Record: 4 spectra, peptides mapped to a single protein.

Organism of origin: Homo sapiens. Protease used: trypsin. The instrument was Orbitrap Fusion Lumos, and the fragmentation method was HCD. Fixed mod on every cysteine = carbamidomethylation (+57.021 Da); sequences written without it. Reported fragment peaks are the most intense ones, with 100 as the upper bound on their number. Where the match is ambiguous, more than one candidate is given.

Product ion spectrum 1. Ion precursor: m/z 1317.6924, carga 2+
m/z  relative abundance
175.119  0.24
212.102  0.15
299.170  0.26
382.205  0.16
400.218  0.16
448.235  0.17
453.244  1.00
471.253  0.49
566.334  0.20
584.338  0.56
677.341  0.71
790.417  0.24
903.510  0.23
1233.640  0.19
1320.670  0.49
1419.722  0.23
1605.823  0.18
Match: AVQTAILGGAM[Oxidation]SVVSACVLLTQCLR - very strong, 99%
Peak annotations:
y1	175.119
b3	299.170
b4-H2O	382.205
b4	400.218
y3	448.235
b5-H2O	453.244
b5	471.253
b6-H2O	566.334
b6	584.338
y5	677.341
y6	790.417
y7	903.510
y10	1233.640
y11	1320.670
y12	1419.722
y14	1605.823

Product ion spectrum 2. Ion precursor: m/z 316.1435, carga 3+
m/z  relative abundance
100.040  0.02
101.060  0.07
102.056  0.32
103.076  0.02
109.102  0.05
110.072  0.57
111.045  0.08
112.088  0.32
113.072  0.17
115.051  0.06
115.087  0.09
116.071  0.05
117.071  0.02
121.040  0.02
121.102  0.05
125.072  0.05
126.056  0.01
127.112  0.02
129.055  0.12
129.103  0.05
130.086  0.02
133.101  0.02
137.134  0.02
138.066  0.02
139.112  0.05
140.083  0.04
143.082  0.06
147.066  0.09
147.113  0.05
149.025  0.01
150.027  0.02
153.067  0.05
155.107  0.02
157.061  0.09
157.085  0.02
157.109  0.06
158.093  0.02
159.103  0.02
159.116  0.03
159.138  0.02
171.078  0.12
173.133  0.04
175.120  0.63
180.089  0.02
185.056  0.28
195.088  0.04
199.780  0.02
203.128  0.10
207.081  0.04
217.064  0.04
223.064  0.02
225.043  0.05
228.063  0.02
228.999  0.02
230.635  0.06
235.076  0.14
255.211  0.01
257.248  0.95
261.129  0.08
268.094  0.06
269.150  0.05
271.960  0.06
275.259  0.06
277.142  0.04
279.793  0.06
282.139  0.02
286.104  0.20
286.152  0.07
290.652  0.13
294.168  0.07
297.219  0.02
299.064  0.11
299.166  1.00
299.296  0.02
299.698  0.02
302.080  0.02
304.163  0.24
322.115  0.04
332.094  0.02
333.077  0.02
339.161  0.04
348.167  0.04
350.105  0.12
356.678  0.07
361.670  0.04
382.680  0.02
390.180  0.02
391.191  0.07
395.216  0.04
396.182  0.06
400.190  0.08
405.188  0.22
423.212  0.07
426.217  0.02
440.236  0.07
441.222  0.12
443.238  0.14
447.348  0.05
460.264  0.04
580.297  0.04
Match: M[Oxidation]SDHRER - very strong, 99%
Peak annotations:
immonium E	102.056
immonium H	110.072
immonium R-NH3	112.088
y1-H2O	157.109
y1-NH3	158.093
b2-CH4SO	171.078
y1	175.120
y4^3	199.780
a2	207.081
b2-H2O	217.064
y3^2	230.635
b2	235.076
b3-CH4SO	286.104
y2-H2O	286.152
y4-NH3^2	290.652
y4^2	299.166
y2	304.163
b3-H2O	332.094
y5-NH3^2	348.167
b3	350.105
y5^2	356.678
y6-H2O^2	391.191
internal-HRE	423.212
y3-NH3	443.238
y3	460.264
y4-NH3	580.297

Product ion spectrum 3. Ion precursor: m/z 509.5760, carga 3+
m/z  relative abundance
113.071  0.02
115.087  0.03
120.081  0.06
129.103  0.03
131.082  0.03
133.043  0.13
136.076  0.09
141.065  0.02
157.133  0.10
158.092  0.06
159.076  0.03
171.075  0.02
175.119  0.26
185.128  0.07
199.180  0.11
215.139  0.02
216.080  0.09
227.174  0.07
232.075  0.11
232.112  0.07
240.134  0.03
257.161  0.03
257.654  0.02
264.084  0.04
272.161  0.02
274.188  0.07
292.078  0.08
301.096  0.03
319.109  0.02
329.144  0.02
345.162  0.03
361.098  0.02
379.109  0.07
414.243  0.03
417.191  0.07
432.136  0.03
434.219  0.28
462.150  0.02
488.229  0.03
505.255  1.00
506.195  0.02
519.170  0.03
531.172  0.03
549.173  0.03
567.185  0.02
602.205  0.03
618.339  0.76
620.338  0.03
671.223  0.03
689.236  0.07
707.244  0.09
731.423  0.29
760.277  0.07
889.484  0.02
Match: CMSTSASALLACVR - very strong, 99%
Peak annotations:
internal-SA-CO	131.082
a1	133.043
internal-SA-H2O	141.065
internal-AL-CO	157.133
y1-NH3	158.092
internal-SA	159.076
y1	175.119
internal-AL	185.128
internal-LL-CO	199.180
internal-LL	227.174
internal-AC	232.075
y2-NH3	257.161
a2	264.084
internal-SAL	272.161
y2	274.188
b2	292.078
internal-LAC	345.162
b3-H2O	361.098
b3	379.109
y3-NH3	417.191
y3	434.219
b4-H2O	462.150
y4-NH3	488.229
y4	505.255
b5-H2O	549.173
b5	567.185
y5	618.339
b7-H2O	707.244
y6	731.423
y8	889.484

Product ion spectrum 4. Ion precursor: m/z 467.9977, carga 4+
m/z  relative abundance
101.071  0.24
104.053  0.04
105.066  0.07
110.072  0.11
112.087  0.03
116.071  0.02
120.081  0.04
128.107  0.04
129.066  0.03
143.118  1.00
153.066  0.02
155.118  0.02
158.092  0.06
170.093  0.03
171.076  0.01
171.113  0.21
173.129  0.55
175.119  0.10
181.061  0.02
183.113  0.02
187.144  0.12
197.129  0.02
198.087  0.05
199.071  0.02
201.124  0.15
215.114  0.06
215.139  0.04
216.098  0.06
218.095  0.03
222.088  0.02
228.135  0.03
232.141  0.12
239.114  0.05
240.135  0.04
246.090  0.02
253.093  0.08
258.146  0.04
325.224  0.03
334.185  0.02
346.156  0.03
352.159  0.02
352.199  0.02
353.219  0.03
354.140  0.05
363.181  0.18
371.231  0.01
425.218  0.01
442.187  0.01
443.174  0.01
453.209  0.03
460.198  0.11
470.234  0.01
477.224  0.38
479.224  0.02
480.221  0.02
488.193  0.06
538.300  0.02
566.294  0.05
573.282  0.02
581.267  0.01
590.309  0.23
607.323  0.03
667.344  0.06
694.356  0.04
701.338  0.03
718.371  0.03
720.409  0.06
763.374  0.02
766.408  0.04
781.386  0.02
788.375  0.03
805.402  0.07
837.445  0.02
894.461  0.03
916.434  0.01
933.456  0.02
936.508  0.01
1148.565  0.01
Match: GLSILTHDVQSQLNMGR - very strong, 99%
Peak annotations:
immonium Q	101.071
immonium M	104.053
immonium H	110.072
immonium R-NH3	112.087
a2	143.118
y1-NH3	158.092
b2	171.113
internal-LS-CO	173.129
y1	175.119
internal-LS-H2O	183.113
internal-LT-CO	187.144
internal-LT-H2O	197.129
internal-QS-H2O	198.087
internal-LS	201.124
y2-NH3	215.114
internal-LT	215.139
internal-QS	216.098
internal-NM-CO	218.095
internal-VQ	228.135
y2	232.141
y4^2	239.114
b3-H2O	240.135
internal-NM	246.090
internal-HD	253.093
b3	258.146
internal-LTH-H2O	334.185
y3-NH3	346.156
internal-HDV	352.159
internal-LTH	352.199
b4-H2O	353.219
internal-THD	354.140
y3	363.181
b4	371.231
internal-THDV	453.209
y4-NH3	460.198
y4	477.224
internal-HDVQ	480.221
y5-NH3	573.282
y5	590.309
y6-NH3	701.338
y6	718.371
y7-NH3	788.375
y7	805.402
b8	837.445
y8-NH3	916.434
y8	933.456
b9	936.508

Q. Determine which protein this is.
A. Talin rod domain-containing protein 1 (TLNRD1, Q9H1K6).

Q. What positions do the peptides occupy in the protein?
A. GLSILTHDVQSQLNMGR (88-104), CMSTSASALLACVR (220-233), AVQTAILGGAMSVVSACVLLTQCLR (283-307), MSDHRER (319-325).

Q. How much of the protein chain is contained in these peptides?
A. A total of 63 of 362 residues (17%).